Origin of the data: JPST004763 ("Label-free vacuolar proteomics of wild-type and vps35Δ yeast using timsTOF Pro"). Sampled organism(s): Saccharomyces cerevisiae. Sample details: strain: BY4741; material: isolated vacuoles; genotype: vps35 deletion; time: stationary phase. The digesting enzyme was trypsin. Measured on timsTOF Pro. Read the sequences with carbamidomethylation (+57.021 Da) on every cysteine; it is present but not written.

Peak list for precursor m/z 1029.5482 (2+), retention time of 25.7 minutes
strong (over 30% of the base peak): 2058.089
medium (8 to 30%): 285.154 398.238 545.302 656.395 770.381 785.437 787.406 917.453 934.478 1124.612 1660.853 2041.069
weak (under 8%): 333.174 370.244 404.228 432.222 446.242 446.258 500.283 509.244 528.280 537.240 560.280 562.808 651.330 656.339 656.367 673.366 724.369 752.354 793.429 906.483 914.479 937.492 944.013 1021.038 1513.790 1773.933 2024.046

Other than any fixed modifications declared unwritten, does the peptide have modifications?
Negative.

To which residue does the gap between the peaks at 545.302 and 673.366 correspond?
The two peaks differ by 128.064; this matches glutamine (Q), residue mass 128.059.

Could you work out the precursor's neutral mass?
Take the m/z, subtract 1.00728, multiply what remains by 2, and you get 2057.082 Da.

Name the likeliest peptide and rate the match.
GNLIFQNFPIEEPLLEGK, firm, 99%

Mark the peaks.
333.17,y3 +EGK
446.26,y4 +L
656.40,y6 +PL
785.44,y7 +E
914.48,y8 +E
1124.61,y10 +PI
562.81,y10^2
1513.79,y13 +QNF
1660.85,y14 +F
1773.93,y15 +I
944.01,y16^2 +L
285.15,b3 +GNL
398.24,b4 +I
545.30,b5 +F
673.37,b6 +Q
787.41,b7 +N
934.48,b8 +F
528.28,b5-NH3
656.34,b6-NH3
770.38,b7-NH3
917.45,b8-NH3
370.24,a4
906.48,a8
1021.04,precursor-NH3^2
2058.09,precursor
537.24,int(FQNF)